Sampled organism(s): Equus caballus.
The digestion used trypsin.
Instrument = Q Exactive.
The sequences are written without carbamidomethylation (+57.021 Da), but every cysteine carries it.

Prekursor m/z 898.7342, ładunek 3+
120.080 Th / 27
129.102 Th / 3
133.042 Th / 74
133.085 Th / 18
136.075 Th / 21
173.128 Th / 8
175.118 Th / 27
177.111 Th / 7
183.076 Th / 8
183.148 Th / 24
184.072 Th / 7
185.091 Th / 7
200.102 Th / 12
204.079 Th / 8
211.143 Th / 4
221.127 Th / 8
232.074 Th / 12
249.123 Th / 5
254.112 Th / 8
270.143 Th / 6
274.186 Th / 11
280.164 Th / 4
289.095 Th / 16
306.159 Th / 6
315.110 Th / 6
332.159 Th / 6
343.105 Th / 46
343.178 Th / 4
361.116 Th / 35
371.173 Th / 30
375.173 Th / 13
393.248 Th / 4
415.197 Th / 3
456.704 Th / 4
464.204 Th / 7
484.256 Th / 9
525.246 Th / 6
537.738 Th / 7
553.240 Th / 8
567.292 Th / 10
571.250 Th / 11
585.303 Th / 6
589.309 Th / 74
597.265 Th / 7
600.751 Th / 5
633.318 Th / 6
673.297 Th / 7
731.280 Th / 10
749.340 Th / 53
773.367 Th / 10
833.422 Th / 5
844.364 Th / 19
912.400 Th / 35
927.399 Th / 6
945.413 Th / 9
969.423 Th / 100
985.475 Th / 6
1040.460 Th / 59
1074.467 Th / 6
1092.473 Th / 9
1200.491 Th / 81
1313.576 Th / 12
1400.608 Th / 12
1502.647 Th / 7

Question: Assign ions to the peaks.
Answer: 175.118 (y1 +R); 274.186 (y2 +V); 589.309 (y5 +PSM); 749.340 (y6 +C); 375.173 (y6++); 912.400 (y7 +Y); 456.704 (y7++); 969.423 (y8 +G); 1040.460 (y9 +A); 1200.491 (y10 +C); 600.751 (y10++); 1313.576 (y11 +I); 1400.608 (y12 +S); 361.116 (b3 +EAC); 571.250 (b5 +PI); 731.280 (b6 +C); 844.364 (b7 +I); 945.413 (b8 +T); 1092.473 (b9 +F); 183.076 (b2-H2O); 343.105 (b3-H2O); 553.240 (b5-H2O); 927.399 (b8-H2O); 1074.467 (b9-H2O); 183.148 (int. PI-CO); 185.091 (int. PS); 204.079 (int. AC-CO); 211.143 (int. PI); 221.127 (int. TF-CO); 232.074 (int. AC); 249.123 (int. TF); 289.095 (int. CAG); 371.173 (int. CPI); 415.197 (int. PSMV); 484.256 (int. PICI); 585.303 (int. PICIT); 120.080 (F immonium); 133.042 (C(cam) immonium); 136.075 (Y immonium)

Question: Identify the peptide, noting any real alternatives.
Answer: EACPICITFTTSICAGYCPSMVR 99%